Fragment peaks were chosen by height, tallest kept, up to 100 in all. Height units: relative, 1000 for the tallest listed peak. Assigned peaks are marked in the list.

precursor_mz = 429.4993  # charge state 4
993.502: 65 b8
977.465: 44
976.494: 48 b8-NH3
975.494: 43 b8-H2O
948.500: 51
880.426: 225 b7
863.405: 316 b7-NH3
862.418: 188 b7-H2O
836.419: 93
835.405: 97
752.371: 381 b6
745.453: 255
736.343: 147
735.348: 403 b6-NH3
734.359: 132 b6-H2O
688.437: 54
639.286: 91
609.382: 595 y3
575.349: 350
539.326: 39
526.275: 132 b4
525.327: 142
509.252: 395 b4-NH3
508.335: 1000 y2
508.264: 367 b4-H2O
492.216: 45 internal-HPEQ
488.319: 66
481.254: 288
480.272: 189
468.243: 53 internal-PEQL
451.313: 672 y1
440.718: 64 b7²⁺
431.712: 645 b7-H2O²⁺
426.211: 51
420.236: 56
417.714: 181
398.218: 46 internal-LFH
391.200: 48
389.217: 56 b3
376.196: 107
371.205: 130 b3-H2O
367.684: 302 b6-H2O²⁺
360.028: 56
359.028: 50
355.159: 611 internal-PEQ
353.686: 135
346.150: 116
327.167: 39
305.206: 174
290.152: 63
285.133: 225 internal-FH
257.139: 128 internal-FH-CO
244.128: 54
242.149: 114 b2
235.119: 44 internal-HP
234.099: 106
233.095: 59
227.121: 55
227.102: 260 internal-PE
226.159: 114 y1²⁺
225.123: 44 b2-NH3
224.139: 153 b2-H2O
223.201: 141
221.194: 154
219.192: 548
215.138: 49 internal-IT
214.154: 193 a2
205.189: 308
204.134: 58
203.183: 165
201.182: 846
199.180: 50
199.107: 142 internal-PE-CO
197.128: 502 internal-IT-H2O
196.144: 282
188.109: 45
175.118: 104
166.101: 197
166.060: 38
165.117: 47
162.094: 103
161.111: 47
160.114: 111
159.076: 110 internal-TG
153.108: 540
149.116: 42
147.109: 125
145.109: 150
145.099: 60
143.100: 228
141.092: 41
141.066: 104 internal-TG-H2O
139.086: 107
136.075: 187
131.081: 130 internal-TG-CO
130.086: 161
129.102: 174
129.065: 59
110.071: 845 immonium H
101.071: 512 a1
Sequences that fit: {"QLFHPEQLITGK[iTRAQ8plex]": "90%", "QIFHPEQLITGK[iTRAQ8plex]": "10%"}
Modified residues: an iTRAQ 8-plex tag on K12
Matched intensity: 56%
Bond coverage: 9 of 11
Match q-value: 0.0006
Observed mass: 1713.968 Da

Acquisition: Enzyme used for proteolysis: trypsin. The instrument was Q Exactive.